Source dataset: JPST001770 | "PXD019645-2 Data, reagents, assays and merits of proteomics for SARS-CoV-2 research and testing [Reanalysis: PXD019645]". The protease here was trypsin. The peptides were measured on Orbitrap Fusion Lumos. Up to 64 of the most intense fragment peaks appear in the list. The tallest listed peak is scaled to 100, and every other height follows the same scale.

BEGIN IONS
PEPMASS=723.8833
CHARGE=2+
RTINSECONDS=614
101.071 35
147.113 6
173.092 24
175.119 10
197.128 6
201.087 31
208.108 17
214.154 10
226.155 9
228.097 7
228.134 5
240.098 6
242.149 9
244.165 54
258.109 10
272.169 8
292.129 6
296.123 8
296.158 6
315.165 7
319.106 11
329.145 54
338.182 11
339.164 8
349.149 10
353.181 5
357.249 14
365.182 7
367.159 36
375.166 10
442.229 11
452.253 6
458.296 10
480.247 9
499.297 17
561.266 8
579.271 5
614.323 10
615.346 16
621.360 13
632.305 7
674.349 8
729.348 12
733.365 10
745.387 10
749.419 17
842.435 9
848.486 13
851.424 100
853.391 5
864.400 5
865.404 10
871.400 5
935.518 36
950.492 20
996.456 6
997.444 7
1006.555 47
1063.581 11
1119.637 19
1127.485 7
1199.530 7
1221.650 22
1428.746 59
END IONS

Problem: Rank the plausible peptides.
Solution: QPSALVPSVTEYR
Chance of being right: 0.99

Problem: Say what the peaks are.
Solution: 101.071 is a1, 175.119 is y1, 208.108 is b2-H2O, 296.123 is b3-NH3, 338.182 is y2, 367.159 is b4-NH3, 480.247 is b5-NH3, 851.424 is y7, 950.492 is y8, 1063.581 is y9, 1221.650 is y11

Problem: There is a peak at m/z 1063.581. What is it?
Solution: The identity of the m/z 1063.581 peak is y9: the last 9 residues (LVPSVTEYR), charge 1+.

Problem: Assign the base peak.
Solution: That's y7 at m/z 851.424, in other words the last 7 residues (PSVTEYR), charge 1+.

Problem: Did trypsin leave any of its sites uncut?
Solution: No.

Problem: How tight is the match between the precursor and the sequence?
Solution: A theoretical m/z of 723.8830 puts the error at +0.4 ppm.